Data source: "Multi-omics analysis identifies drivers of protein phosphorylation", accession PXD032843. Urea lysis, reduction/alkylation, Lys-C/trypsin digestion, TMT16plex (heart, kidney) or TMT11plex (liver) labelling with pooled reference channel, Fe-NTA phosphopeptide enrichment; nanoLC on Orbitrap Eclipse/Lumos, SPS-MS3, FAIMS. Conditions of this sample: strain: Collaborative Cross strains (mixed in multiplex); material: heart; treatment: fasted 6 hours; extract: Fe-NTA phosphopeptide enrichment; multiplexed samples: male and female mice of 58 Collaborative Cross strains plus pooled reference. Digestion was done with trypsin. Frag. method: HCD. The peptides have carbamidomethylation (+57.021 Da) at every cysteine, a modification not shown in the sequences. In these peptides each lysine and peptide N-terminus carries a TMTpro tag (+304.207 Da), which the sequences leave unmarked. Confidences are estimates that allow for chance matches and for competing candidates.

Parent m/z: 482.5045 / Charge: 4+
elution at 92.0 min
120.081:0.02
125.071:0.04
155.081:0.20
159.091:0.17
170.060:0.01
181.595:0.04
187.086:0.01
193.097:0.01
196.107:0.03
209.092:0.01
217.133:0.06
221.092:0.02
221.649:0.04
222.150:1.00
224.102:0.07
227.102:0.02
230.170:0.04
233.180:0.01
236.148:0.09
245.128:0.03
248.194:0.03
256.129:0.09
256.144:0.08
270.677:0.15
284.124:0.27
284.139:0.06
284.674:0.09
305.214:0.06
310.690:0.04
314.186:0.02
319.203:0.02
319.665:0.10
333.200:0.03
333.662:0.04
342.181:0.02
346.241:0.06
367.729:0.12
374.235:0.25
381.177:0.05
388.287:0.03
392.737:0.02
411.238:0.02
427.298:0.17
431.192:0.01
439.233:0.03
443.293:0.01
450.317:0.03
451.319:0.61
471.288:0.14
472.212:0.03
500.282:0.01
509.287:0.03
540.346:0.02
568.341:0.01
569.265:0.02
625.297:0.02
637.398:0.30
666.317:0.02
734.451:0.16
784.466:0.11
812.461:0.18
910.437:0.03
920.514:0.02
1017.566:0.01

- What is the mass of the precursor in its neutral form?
  The m/z less the proton mass (1.00728), all multiplied by 4, is 1925.989 Da.

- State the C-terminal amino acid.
  It is lysine (K).

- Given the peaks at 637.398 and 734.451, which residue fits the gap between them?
  The match is proline (P): gap 97.053, residue mass 97.053.

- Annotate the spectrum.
  F immonium (120.081); W immonium (159.091); PGE internal (284.124); intact tag (305.214); y_2-NH3++ (310.690); y_2++ (319.203); PPF internal (342.181); y_3++ (367.729); PGEP internal (381.177); FPGE internal (431.192); PPPF internal (439.233); y_1+ (451.319); b_2-H3PO4+ (471.288); b_1+ (472.212); y_6-H2O++ (500.282); y_6++ (509.287); b_3-H3PO4+ (568.341); b_2+ (569.265); PPFPGE internal (625.297); y_2+ (637.398); b_3+ (666.317); y_3+ (734.451); b_5-H3PO4+ (812.461); b_5+ (910.437); y_5+ (920.514); y_6+ (1017.566)

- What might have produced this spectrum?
  #1 S(+79.97)PPPFPGEPWK: 99%

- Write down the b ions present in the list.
  b1, b2, b3 and b5.

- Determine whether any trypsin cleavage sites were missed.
  No missed sites.

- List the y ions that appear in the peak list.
  y1, y2, y3, y5 and y6.